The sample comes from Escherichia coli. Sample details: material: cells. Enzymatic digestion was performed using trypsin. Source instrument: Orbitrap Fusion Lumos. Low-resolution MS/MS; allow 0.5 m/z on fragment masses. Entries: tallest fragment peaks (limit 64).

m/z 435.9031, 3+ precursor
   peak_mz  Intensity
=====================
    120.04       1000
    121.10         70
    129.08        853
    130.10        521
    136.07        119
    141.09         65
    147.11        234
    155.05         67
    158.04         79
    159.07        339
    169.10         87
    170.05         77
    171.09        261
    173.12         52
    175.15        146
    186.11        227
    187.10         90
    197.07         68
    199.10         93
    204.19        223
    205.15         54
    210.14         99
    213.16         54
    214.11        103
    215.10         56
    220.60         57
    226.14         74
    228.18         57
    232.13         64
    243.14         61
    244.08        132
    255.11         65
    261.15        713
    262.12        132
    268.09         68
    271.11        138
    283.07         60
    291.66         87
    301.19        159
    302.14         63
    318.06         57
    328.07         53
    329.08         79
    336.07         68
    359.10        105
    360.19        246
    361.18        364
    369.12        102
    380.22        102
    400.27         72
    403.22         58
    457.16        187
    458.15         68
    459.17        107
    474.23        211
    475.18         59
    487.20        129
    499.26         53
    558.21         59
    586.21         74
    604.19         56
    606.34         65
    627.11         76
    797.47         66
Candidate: VVKGDWFNVGGK [99%]
Modifications: none
Chemical formula: C61H92N16O16
Monoisotopic mass: 1304.6877 Da
Mass error: -0.2 ppm
Share of listed intensity explained: 52%
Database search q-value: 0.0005
Taxon: Escherichia coli
Fragment matches: 120.04 (imm. F), 129.08 (y1-H2O), 147.11 (y1), 159.07 (imm. W), 171.09 (a2), 186.11 (y2-H2O), 199.10 (b2), 204.19 (y2), 243.14 (y3-H2O), 244.08 (y3-NH3), 261.15 (y3), 360.19 (y4), 457.16 (y5-NH3), 458.15 (y5-NH3 iso1), 474.23 (y5), 475.18 (y5 iso1), 499.26 (b5)